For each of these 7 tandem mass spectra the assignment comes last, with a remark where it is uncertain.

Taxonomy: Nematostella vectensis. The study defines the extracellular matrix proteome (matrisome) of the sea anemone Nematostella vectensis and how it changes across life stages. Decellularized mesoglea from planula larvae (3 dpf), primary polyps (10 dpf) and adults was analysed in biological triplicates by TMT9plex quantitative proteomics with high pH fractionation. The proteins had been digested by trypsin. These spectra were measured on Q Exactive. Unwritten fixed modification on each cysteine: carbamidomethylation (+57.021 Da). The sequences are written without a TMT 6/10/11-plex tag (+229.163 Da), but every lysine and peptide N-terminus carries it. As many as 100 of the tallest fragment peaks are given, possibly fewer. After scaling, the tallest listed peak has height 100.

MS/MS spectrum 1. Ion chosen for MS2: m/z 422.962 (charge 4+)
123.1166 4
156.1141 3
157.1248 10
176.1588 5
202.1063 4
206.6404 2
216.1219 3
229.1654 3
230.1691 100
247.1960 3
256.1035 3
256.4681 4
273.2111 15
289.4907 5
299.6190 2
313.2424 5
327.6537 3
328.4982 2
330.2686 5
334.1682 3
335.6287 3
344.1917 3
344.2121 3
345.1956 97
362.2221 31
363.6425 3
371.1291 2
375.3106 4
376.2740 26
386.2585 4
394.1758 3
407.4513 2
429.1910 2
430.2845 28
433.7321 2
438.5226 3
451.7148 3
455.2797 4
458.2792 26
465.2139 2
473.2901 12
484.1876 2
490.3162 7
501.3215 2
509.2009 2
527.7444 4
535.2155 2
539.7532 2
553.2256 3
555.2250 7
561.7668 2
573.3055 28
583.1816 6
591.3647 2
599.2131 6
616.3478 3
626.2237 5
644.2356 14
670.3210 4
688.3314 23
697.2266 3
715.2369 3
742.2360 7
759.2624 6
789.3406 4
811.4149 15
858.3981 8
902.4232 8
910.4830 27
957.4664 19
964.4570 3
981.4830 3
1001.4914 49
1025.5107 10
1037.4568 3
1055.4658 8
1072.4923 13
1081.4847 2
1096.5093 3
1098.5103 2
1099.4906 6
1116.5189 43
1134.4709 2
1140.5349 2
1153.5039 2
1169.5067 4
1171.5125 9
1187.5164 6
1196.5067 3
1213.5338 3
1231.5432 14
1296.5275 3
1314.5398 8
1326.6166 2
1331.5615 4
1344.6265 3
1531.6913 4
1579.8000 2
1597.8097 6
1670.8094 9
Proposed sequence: unidentified
Precursor neutral mass: 1687.819 Da

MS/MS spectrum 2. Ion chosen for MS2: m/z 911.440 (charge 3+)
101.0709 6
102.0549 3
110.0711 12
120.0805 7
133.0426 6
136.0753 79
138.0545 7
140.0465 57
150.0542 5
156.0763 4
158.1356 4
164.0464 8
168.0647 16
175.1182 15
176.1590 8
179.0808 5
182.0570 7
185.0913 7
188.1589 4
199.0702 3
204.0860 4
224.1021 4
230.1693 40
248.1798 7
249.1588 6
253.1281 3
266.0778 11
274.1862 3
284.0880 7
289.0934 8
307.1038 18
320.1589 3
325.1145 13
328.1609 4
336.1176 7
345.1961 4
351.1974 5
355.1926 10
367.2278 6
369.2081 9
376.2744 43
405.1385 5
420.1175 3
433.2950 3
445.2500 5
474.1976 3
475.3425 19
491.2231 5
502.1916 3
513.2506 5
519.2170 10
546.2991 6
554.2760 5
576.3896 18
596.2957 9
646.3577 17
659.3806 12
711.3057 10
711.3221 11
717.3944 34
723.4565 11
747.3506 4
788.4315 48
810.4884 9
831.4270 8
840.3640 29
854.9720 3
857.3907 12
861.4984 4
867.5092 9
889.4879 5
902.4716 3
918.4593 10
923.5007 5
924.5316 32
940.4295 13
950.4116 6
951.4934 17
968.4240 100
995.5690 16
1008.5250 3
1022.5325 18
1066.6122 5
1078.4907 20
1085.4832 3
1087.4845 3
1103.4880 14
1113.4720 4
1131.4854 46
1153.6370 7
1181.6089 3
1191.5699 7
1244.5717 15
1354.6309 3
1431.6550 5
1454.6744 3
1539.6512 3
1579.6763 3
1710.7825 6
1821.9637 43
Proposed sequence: DTTVAAYAPSGN[Deamidated]YICSGDITGNVR, probability 85% or DTTVAAYAPSGNYICSGDITGNVR selected as M+1, probability 5%
Precursor neutral mass: 2731.298 Da
Ions assigned, assuming the first: [(133.0426, "immonium C(cam)"), (136.0753, "immonium Y"), (175.1182, "y1"), (230.1693, "cleaved tag"), (274.1862, "y2"), (336.1176, "internal GN[Deamidated]Y"), (345.1961, "b1"), (420.1175, "internal CSGD"), (445.2500, "y4"), (546.2991, "y5"), (596.2957, "y11++"), (646.3577, "b4"), (659.3806, "y6"), (717.3944, "b5"), (788.4315, "b6"), (831.4270, "y8"), (918.4593, "y9"), (923.5007, "a7"), (951.4934, "b7"), (1022.5325, "b8"), (1078.4907, "y10"), (1191.5699, "y11"), (1354.6309, "y12"), (1710.7825, "y16")]

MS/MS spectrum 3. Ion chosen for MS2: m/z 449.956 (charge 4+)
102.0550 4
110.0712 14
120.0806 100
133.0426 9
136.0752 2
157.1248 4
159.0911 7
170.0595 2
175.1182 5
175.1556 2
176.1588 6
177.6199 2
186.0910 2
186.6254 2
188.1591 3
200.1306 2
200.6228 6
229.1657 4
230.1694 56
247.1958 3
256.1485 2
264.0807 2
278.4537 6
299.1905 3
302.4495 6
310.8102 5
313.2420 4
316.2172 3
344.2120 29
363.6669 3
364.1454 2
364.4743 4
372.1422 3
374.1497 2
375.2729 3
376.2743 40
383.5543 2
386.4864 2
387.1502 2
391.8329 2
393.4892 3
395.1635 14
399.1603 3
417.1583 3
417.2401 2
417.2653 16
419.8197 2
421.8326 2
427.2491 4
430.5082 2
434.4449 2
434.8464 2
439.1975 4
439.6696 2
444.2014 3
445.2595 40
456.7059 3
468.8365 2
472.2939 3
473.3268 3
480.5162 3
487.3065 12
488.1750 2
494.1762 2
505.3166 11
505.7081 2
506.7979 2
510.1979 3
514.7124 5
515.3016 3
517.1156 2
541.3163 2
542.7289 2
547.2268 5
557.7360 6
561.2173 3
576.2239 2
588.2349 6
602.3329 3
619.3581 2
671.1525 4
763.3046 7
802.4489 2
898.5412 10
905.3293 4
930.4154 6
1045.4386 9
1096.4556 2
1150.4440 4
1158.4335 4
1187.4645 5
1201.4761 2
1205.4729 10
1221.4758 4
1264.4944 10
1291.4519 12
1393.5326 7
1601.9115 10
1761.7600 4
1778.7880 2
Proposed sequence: NTFCDWSNEK and a calcium ion in place of two protons (+37.947 Da), position not fixed by the fragments, probability 90%
Precursor neutral mass: 1795.795 Da
Ions assigned: [(102.0550, "immonium E"), (120.0806, "immonium F"), (133.0426, "immonium C(cam)"), (159.0911, "immonium W"), (230.1694, "cleaved tag"), (316.2172, "a1"), (344.2120, "b1"), (376.2743, "y1"), (417.2653, "a2"), (427.2491, "b2-H2O"), (445.2595, "b2"), (487.3065, "y2-H2O"), (505.3166, "y2"), (514.7124, "y6-NH3++"), (602.3329, "y3-NH3"), (619.3581, "y3"), (905.3293, "b5"), (1045.4386, "y6"), (1187.4645, "y7-H2O"), (1205.4729, "y7")]

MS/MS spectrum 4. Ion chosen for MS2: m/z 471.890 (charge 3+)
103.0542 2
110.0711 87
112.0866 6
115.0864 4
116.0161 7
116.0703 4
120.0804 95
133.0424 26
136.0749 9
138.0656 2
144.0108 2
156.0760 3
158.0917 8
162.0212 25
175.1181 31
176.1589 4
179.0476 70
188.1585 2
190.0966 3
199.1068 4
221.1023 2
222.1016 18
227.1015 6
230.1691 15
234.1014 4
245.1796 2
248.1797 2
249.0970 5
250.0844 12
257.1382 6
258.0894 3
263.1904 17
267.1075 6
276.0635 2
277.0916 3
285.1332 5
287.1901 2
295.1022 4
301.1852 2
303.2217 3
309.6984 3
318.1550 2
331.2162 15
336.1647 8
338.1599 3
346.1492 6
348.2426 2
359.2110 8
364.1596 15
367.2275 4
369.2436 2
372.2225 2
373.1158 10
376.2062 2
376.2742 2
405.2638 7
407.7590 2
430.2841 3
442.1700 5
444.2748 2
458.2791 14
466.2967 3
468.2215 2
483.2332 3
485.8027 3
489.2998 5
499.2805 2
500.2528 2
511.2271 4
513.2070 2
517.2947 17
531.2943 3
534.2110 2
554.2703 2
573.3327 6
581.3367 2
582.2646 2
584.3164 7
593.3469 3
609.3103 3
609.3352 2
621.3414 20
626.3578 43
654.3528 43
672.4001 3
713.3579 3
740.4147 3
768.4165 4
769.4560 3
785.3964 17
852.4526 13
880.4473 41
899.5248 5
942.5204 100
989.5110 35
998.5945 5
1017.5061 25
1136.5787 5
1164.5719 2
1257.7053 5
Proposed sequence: TWHPEHFAC, probability 99%
Precursor neutral mass: 1412.648 Da
Peptide ends: one end was not made by the enzyme
Ions assigned: [(110.0711, "immonium H"), (120.0804, "immonium F"), (133.0424, "immonium C(cam)"), (179.0476, "y1"), (199.1068, "internal PE-CO"), (227.1015, "internal PE"), (230.1691, "cleaved tag"), (249.0970, "internal EH-H2O"), (250.0844, "y2"), (257.1382, "internal HF-CO"), (267.1075, "internal EH"), (285.1332, "internal HF"), (303.2217, "a1"), (331.2162, "b1"), (346.1492, "internal HPE-H2O"), (364.1596, "internal HPE"), (376.2062, "b4++"), (489.2998, "a2"), (499.2805, "b2-H2O"), (500.2528, "b6-H2O++"), (511.2271, "internal PEHF"), (517.2947, "b2"), (534.2110, "y4"), (582.2646, "internal PEHFA"), (626.3578, "a3"), (654.3528, "b3"), (852.4526, "a5"), (880.4473, "b5"), (989.5110, "a6"), (1017.5061, "b6"), (1136.5787, "a7"), (1164.5719, "b7")]

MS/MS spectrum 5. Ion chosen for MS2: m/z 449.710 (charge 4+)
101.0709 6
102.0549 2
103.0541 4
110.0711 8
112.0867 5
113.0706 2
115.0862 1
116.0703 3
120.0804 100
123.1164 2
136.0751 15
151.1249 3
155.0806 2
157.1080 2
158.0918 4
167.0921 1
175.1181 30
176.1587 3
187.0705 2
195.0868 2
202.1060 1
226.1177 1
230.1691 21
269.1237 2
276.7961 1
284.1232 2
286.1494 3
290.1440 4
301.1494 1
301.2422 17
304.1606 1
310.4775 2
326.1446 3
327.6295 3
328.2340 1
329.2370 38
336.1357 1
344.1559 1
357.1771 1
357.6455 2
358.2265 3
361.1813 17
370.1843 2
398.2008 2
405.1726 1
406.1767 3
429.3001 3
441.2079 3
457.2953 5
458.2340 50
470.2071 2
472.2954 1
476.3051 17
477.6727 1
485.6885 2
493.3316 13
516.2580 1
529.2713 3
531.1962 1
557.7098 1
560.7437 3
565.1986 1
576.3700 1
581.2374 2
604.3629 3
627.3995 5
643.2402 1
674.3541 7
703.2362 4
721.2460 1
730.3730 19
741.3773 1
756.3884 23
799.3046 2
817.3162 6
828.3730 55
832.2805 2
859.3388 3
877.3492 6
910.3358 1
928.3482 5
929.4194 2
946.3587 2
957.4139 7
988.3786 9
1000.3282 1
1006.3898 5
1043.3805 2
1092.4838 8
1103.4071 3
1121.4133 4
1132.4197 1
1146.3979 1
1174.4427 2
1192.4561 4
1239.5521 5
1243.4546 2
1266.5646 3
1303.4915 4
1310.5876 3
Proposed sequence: VFQADEYFAPGER plus a calcium ion in place of two protons (+37.947 Da), site not determined, probability 90%
Precursor neutral mass: 1794.811 Da
Ions assigned: [(101.0709, "immonium Q"), (102.0549, "immonium E"), (112.0867, "immonium R-NH3"), (120.0804, "immonium F"), (136.0751, "immonium Y"), (155.0806, "internal PG"), (157.1080, "y1-H2O"), (158.0918, "y1-NH3"), (175.1181, "y1"), (187.0705, "internal GE"), (226.1177, "internal APG"), (230.1691, "cleaved tag"), (284.1232, "internal PGE"), (286.1494, "y2-H2O"), (301.2422, "a1"), (304.1606, "y2"), (329.2370, "b1"), (344.1559, "y3-NH3"), (361.1813, "y3"), (441.2079, "y4-NH3"), (458.2340, "y4"), (476.3051, "b2"), (529.2713, "y5"), (576.3700, "a3"), (604.3629, "b3"), (828.3730, "b5"), (929.4194, "a6"), (957.4139, "b6"), (1103.4071, "y9-H2O"), (1121.4133, "y9"), (1174.4427, "y10-H2O"), (1192.4561, "y10"), (1303.4915, "y11-NH3")]

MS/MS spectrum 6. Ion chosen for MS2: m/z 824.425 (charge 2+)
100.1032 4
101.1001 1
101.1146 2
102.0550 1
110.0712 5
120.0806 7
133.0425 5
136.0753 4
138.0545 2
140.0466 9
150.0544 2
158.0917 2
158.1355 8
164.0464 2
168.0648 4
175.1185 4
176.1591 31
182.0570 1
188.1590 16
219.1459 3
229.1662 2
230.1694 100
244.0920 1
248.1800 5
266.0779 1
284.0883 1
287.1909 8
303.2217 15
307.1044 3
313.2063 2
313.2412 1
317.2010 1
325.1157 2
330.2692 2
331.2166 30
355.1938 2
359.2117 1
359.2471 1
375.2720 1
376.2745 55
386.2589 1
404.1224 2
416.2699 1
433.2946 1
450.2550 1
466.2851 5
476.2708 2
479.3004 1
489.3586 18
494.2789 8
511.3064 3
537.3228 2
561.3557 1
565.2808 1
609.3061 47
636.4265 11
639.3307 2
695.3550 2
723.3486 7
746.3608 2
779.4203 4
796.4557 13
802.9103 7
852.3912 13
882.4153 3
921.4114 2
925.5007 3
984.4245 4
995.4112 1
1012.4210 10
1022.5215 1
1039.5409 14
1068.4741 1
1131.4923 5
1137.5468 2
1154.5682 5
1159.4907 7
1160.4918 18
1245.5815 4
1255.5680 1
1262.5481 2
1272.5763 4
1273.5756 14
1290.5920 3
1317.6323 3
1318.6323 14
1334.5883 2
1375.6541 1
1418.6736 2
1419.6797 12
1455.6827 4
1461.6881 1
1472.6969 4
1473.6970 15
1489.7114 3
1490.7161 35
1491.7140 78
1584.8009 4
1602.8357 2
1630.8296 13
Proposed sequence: TYDNECFLK, probability 99%
Precursor neutral mass: 1646.835 Da
Peptide ends: one end was not made by the enzyme
Ions assigned: [(102.0550, "immonium E"), (120.0806, "immonium F"), (133.0425, "immonium C(cam)"), (136.0753, "immonium Y"), (230.1694, "cleaved tag"), (303.2217, "a1"), (331.2166, "b1"), (359.2471, "y1-NH3"), (376.2745, "y1"), (404.1224, "internal NEC"), (466.2851, "a2"), (476.2708, "b2-H2O"), (489.3586, "y2"), (494.2789, "b2"), (609.3061, "b3"), (636.4265, "y3"), (695.3550, "a4"), (723.3486, "b4"), (796.4557, "y4"), (852.3912, "b5"), (925.5007, "y5"), (984.4245, "a6"), (1012.4210, "b6"), (1022.5215, "y6-NH3"), (1039.5409, "y6"), (1131.4923, "a7"), (1137.5468, "y7-NH3"), (1154.5682, "y7"), (1159.4907, "b7"), (1272.5763, "b8"), (1317.6323, "y8")]

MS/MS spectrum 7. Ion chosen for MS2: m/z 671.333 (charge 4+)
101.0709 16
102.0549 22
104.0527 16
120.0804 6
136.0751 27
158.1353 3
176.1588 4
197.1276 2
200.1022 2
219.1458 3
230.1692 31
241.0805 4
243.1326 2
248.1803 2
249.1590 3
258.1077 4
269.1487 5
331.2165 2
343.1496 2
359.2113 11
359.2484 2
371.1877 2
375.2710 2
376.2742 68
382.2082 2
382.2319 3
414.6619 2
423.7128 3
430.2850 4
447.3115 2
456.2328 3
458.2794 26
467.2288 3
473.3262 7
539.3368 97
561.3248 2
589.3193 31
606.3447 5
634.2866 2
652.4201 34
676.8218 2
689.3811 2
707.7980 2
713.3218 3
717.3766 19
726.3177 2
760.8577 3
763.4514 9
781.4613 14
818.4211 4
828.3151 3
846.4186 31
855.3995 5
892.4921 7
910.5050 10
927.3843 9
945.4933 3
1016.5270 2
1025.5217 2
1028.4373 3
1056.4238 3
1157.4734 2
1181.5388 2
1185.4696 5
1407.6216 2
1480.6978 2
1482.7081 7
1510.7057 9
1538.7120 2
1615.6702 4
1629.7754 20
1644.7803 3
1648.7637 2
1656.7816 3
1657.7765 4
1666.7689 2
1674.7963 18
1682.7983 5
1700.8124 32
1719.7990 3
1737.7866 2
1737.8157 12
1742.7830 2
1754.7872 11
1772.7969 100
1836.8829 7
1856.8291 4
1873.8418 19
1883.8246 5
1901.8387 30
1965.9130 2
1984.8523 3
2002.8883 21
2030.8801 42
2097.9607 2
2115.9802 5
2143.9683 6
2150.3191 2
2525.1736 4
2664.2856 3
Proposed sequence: unassigned
Precursor neutral mass: 2681.303 Da